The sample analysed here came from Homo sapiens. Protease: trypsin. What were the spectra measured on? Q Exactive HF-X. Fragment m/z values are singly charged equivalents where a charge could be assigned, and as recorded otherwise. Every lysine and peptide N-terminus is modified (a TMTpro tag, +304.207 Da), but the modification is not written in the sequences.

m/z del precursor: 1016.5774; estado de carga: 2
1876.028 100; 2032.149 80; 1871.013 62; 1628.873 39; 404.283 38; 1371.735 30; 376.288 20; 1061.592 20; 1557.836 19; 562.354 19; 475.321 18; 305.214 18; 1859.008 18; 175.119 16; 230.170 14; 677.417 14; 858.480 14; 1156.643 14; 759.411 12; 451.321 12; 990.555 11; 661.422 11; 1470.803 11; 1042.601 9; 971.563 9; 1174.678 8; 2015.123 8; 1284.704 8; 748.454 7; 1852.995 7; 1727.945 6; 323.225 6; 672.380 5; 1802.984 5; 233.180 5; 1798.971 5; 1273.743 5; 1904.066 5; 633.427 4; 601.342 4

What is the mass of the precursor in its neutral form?
The neutral mass is 2031.140 Da, from (m/z − 1.00728) × 2.

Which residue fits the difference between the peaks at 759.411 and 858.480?
Observed 99.069, residue mass 99.068, matched to valine (V).

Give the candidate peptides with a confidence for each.
VASVSQNAIVSAAGNIAR
How sure: very high, 99%

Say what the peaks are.
175.12 is y1+, 305.21 is whole tag, 376.29 is a1+, 404.28 is b1+, 475.32 is b2+, 562.35 is b3+, 601.34 is y6+, 633.43 is a4+, 661.42 is b4+, 672.38 is y7+, 748.45 is b5+, 759.41 is y8+, 858.48 is y9+, 971.56 is y10+, 990.56 is b7+, 1042.60 is y11+, 1061.59 is b8+, 1156.64 is y12+, 1174.68 is b9+, 1273.74 is b10+, 1284.70 is y13+, 1371.74 is y14+, 1470.80 is y15+, 1557.84 is y16+, 1628.87 is y17+, 2032.15 is precursor+

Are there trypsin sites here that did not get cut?
The peptide contains none.